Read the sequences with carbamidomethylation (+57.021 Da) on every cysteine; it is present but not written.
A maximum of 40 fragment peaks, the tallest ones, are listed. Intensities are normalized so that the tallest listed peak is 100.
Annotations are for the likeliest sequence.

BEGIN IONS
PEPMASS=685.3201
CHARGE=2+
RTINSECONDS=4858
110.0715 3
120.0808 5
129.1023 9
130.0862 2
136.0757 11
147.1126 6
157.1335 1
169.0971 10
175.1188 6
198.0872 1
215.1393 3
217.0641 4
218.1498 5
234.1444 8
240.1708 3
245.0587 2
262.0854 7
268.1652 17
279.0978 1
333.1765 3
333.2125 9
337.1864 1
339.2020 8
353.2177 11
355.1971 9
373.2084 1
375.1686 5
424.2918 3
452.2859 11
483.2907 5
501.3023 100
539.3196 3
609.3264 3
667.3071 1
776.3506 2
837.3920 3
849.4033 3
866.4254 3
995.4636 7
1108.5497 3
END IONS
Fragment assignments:
147.1126  y1+
218.1498  y2+
333.1765  y3+
609.3264  y5+
866.4254  y7+
995.4636  y8+
1108.5497  y9+
262.0854  b2+
375.1686  b3+
129.1023  y1-H2O+
130.0862  y1-NH3+
849.4033  y7-NH3+
198.0872  b2-CH4SO+
245.0587  b2-NH3+
136.0757  immonium Y
Best candidate: M[+15.9949]NIEQEYLDAK
Conf.: 99%
Alternative assignments: none
Modifications: oxidation on M1
Matched intensity: 24%
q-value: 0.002
Neutral mass: 1368.626 Da

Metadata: The sample: organism: microbial mat metagenome (Epsilon- and Gammaproteobacteria); material: filamentous microbial biofilm; setting: shallow-water marine gas vent, about 3 m depth; extract: total protein, Laemmli buffer and urea, in-gel trypsin digest; method: label-free nanoLC-MS/MS, C18, Q Exactive HF, data-dependent acquisition. Enzyme: trypsin.